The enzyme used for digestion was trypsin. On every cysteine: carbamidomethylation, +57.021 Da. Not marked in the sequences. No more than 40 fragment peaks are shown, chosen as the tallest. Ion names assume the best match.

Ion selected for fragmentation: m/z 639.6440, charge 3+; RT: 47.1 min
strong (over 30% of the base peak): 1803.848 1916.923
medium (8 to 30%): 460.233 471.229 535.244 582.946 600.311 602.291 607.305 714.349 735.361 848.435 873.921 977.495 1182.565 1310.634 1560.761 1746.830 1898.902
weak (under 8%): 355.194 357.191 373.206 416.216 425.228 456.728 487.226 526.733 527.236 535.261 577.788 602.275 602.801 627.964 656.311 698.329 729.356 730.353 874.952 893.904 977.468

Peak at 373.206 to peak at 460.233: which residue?
A gap of 87.027 fits serine (S), residue mass 87.032.

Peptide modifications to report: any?
Modifications to report: none.

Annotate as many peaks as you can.
355.194: y3-H2O, 357.191: b3, 373.206: y3, 416.216: y7-NH3++, 460.233: y4, 487.226: int. GWDK, 526.733: b9-NH3++, 535.244: b9++, 582.946: y14+++, 600.311: b5, 602.291: y10++, 607.305: y5, 714.349: b6, 729.356: b12++, 735.361: y6, 848.435: y7, 873.921: y14++, 893.904: y15-NH3++, 977.495: y8, 1182.565: b10, 1310.634: b11, 1560.761: y13, 1746.830: y14, 1803.848: y15, 1916.923: precursor

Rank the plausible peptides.
* IGWDKNPEELQFSPEK - 99%